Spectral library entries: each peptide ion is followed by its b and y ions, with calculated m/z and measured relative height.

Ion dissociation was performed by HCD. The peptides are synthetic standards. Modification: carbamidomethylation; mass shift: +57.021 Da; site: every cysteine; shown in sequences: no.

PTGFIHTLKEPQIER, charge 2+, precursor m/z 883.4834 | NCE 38
175.119	34	y1
199.108	17	b2
256.129	26	b3
403.198	50	b4
516.282	11	b5
625.846	14	y10++
642.357	100	y5
653.341	12	b6
754.388	6	b7
771.400	27	y6
867.472	6	b8
899.495	39	y7
1012.579	48	y8
1113.626	68	y9
1250.685	72	y10
1363.769	12	y11

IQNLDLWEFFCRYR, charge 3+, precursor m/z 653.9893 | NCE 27
175.119	1	y1
242.150	16	b2
327.661	1	y4++
338.182	1	y2
356.193	4	b3
401.195	1	y5++
469.277	1	b4
474.729	2	y6++
539.250	2	y7++
584.304	1	b5
632.290	6	y8++
654.314	3	y4
688.832	12	y9++
697.388	1	b6
746.346	17	y10++
802.888	13	y11++
859.909	100	y12++
923.938	22	y13++
948.451	1	y6

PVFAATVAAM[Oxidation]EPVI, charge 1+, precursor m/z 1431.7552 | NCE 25
328.223	36	y3
486.271	34	b5
587.319	70	b6
686.387	51	b7
757.424	52	b8
828.461	55	b9
975.497	37	b10
1104.539	100	b11

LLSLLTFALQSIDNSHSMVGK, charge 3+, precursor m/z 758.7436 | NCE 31
147.113	28	y1
204.134	70	y2
227.175	100	b2
303.203	26	y3
314.207	100	b3
427.292	25	b4
430.208	4	y8++
434.243	20	y4
521.275	31	y5
540.376	3	b5
587.780	10	y11++
641.423	7	b6
658.334	17	y6
708.351	3	y13++
743.870	4	y14++
745.366	29	y7
859.409	29	y8
867.928	5	y16++
924.470	4	y17++
974.436	57	y9
1087.520	35	y10
1174.552	60	y11
1302.611	5	y12

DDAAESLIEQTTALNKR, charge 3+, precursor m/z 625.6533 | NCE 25
175.119	4	y1
231.061	37	b2
302.098	41	b3
373.135	17	b4
502.178	6	b5
530.791	5	y9++
587.333	17	y10++
643.875	13	y11++
687.391	71	y12++
751.912	100	y13++
787.431	79	y14++
822.949	54	y15++
880.463	6	y16++